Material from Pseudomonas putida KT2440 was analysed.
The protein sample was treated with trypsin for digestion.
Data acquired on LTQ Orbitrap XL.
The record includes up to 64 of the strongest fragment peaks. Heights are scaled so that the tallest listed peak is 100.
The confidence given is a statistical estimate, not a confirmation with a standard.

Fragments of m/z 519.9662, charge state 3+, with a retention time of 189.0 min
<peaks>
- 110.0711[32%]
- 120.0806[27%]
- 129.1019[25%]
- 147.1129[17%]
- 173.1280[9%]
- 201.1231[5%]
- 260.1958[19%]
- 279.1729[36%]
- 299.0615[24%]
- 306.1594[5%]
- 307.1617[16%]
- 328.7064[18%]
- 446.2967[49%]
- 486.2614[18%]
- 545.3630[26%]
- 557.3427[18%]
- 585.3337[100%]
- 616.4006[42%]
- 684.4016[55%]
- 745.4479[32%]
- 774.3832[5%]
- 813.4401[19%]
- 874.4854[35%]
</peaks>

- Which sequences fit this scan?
  TVREVVEEAVSVIK
Chance of being right: 0.99

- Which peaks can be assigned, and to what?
  y1-H2O = 129.1019 | y1 = 147.1129 | a2 = 173.1280 | b2 = 201.1231 | y2 = 260.1958 | y4 = 446.2967 | b4 = 486.2614 | y5 = 545.3630 | a5 = 557.3427 | b5 = 585.3337 | y6 = 616.4006 | b6 = 684.4016 | y7 = 745.4479 | b7 = 813.4401 | y8 = 874.4854

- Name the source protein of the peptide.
  Energy-dependent translational throttle protein EttA (ettA, Q88Q24), residues 85 to 98.

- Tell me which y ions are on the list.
  y1, y2, y4, y5, y6, y7 and y8.

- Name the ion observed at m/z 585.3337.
  That peak, m/z 585.3337, is b5: the first 5 residues (TVREV), charge 1+.